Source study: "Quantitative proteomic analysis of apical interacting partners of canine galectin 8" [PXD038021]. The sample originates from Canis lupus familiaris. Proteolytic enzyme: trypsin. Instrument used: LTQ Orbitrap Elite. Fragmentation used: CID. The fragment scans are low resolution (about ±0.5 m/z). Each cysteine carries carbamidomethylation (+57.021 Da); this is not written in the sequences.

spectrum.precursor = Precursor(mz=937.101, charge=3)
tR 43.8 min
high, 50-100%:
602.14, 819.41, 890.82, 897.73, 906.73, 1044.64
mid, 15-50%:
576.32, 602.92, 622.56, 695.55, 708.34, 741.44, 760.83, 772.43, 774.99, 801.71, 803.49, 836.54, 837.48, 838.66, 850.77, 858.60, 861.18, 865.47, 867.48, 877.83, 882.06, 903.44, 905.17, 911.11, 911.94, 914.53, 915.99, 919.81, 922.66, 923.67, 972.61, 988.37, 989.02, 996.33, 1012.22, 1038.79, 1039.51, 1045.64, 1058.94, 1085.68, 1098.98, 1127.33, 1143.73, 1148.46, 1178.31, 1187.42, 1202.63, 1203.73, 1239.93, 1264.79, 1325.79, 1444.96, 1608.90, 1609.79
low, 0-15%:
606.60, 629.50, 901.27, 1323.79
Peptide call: GPEPQITIGYSGEDYPQASPEM(+15.99)EGIK (fairly high, 90%)
Elemental formula: C122H185N29O45S; Theoretical neutral mass: 2808.2800 Da; Share of listed intensity explained: 25%; Source protein: Neural cell adhesion molecule L1 (L1CAM, A0A8P0TCY1); Position in protein: 972-997; Species: Canis lupus; Residues whose order the peaks leave open: G1-I6, T7-I8, G9-Y10, G12-D14, P16-A18, P20-K26
Annotation: 602.14 y11++, 622.56 b6, 695.55 a7, 819.41 y7, 836.54 b8, 877.83 y16++, 906.73 y8, 996.33 b19++, 1038.79 b10-H2O, 1143.73 b11, 1202.63 y11, 1444.96 b14